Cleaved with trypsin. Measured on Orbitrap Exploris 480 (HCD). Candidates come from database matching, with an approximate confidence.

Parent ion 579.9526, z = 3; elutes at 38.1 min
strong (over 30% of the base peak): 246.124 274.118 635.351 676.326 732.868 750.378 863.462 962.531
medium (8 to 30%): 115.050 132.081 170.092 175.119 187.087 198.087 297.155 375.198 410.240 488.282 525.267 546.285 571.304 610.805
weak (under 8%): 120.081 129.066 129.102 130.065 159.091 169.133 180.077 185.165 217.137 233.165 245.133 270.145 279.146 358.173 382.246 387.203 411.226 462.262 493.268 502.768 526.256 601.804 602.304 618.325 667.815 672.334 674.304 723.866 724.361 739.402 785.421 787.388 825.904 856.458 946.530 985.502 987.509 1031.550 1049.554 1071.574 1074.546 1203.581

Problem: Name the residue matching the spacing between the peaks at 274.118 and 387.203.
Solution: Delta = 113.085; match: leucine or isoleucine (L/I) (residue mass 113.084).

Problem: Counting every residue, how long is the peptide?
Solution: 14 amino acid residues.

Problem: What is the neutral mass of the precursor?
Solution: The calculation (m/z − 1.00728) × 3 returns 1736.836 Da.

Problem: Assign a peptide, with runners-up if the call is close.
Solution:
- SWLMESSLLNDMRR, firm

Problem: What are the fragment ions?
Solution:
y1: 175.119
y3: 462.262
y8^2+: 502.768
y9^2+: 546.285
y10^2+: 610.805
y11^2+: 676.326
y12^2+: 732.868
y13^2+: 825.904
b2: 274.118
b3: 387.203
y5-NH3: 674.304
y6-NH3: 787.388
y8-NH3: 987.509
y10-NH3: 1203.581
y10-H2O^2+: 601.804
y11-NH3^2+: 667.815
y12-H2O^2+: 723.866
y12-NH3^2+: 724.361
a2: 246.124
internal-LM-CO: 217.137
internal-LM: 245.133
Imm-W: 159.091
y10-H2O^2+ isotope: 602.304

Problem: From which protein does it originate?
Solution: Tetratricopeptide repeat protein (Amuc_1744, B2UMK6), residues 116 to 129.

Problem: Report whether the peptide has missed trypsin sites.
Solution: missed=1; after R13.

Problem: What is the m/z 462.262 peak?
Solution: m/z 462.262 represents y3, namely the last 3 residues (MRR), charge 1+.

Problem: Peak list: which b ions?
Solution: b2 and b3.